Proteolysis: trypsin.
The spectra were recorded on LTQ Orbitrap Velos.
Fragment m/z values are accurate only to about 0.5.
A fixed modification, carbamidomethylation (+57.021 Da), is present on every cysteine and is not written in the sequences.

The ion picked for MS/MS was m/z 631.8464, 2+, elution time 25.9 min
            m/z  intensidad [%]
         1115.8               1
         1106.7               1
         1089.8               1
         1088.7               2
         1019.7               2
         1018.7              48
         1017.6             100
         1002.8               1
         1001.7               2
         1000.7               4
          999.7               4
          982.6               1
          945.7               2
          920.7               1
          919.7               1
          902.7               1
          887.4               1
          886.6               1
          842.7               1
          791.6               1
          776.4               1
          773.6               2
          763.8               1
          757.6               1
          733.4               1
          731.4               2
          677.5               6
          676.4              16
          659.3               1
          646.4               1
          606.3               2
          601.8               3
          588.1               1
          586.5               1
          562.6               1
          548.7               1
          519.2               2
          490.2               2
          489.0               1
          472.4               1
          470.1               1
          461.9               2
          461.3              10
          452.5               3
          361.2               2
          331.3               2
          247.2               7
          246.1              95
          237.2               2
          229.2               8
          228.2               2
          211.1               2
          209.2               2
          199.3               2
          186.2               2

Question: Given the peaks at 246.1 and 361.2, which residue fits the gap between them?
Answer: The match is aspartate (D): gap 115.1, residue mass 115.0.

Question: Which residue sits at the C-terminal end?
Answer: It is arginine (R).

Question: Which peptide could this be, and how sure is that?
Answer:
1) LLDKFREDAR, probability 0.99

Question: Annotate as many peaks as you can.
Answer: 199.3 = a2; 228.2 = y2-H2O; 229.2 = y2-NH3; 246.1 = y2; 361.2 = y3; 461.3 = y7²⁺; 999.7 = b8-H2O; 1000.7 = b8-NH3; 1001.7 = b8-NH3 M+1; 1017.6 = b8; 1018.7 = b8 M+1; 1088.7 = b9; 1089.8 = b9 M+1